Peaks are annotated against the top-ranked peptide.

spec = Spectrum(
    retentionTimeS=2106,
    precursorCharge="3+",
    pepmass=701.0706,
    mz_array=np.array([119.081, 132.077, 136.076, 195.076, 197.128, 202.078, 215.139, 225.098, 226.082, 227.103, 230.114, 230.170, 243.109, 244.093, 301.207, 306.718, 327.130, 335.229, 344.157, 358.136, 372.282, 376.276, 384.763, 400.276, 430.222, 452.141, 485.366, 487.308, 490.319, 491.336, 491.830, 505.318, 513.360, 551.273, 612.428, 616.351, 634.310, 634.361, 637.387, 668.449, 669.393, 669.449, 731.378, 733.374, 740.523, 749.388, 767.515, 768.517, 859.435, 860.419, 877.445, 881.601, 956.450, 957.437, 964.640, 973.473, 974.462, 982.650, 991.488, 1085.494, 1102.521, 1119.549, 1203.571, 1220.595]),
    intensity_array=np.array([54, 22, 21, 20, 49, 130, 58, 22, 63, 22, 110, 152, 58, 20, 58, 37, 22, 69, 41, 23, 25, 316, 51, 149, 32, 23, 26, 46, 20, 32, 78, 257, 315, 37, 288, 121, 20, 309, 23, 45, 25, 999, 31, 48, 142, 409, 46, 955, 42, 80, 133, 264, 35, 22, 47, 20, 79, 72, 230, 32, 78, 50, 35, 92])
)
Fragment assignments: y1 (376.276), y2 (505.318), y3 (634.361), y4 (749.388), y5 (877.445), y6 (991.488), y7 (1119.549), y8 (1220.595), b1 (301.207), b2 (400.276), b3 (513.360), b4 (612.428), b5 (669.449), b6 (768.517), b7 (881.601), b8 (982.650), y2-18 (487.308), y3-18 (616.351), y4-18 (731.378), y5-18 (859.435), y5-17 (860.419), y5-18^2 (430.222), y6-18 (973.473), y6-17 (974.462), y7-17 (1102.521), y7-18^2 (551.273), y8-17 (1203.571), b8-18 (964.640), a2 (372.282), a3 (485.366), a6 (740.523), internal IT-18 (197.128), internal IT (215.139), internal TQ (230.114), internal QN (243.109), internal QD (244.093), internal TQN (344.157), internal NQD (358.136), intact tag (230.170)
Candidate: [+229.1629]-AVLVGVITQNQDEEK[+229.1629] [99%]
Modifications: a TMT 6/10/11-plex tag on the N-terminus and a TMT 6/10/11-plex tag on K15 | Molecular formula: C86[13C]8H159N21[15N]2O30 | Precursor mass error: +3.2 ppm | Cleavages seen: 14 of 14 | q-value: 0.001 | Protein: GTPase HflX (hflX, A0AAD0YY08) | Protein positions: 12-26 | Precursor neutral mass: 2100.190 Da | Stretches of unproven order: none

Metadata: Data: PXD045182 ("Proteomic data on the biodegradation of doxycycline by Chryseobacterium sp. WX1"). The sample was obtained from Chryseobacterium sp. P567. Experimental condition: strain: WX1; material: cells; time: 24 h; medium: doxycycline degradation medium. Protease used: trypsin. Recorded with HCD fragmentation (instrument: Orbitrap Exploris 480).